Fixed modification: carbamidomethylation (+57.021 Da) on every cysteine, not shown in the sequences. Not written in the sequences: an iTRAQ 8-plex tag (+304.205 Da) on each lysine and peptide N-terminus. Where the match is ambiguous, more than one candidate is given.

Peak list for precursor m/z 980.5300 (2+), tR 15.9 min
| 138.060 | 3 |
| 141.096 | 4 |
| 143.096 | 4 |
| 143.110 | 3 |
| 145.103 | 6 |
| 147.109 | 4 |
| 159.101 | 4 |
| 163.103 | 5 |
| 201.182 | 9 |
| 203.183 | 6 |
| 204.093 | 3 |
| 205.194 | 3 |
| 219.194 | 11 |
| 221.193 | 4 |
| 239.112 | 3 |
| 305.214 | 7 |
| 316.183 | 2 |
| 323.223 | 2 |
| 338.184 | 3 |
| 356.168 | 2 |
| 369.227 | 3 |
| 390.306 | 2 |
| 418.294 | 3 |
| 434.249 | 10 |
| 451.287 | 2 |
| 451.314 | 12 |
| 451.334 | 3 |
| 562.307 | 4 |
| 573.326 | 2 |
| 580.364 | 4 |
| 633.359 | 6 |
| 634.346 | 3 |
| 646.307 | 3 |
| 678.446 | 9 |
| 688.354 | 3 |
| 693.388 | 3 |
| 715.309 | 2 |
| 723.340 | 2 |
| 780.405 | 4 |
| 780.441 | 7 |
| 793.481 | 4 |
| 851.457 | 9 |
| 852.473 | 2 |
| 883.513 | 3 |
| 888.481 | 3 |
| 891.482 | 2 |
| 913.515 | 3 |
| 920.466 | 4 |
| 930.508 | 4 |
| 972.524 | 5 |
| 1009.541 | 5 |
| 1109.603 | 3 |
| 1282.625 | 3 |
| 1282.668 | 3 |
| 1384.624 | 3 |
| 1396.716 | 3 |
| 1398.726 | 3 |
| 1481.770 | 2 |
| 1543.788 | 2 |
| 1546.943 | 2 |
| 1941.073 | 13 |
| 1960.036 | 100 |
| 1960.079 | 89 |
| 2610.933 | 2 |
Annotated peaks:
intact tag: 305.214
b1: 434.249
y1: 451.314
b2: 562.307
b3: 633.359
y3: 678.446
b4: 780.405
y4: 793.481
b5: 851.457
b6-H2O: 920.466
b7: 1009.541
y8: 1109.603
b10: 1282.625
y11: 1398.726
Candidate: EQAFASASADNIK
Estimated probability: 99%
Theoretical neutral mass: 1959.0523 Da
Precursor mass error: -3.5 ppm
Explained intensity: 19%
Cleavages seen: 9 of 12
Residues whose order the peaks leave open: S6-A7, S8-A9, N11-I12

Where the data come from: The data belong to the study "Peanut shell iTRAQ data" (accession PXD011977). Material from Arachis hypogaea was analysed. The sample: run type: fraction series; material: shell; extract: high-pH reversed-phase peptide fraction; itraq channels: mixed treatment conditions. Proteins were subjected to digestion with trypsin. The mass spectrometer used for acquisition was TripleTOF 5600.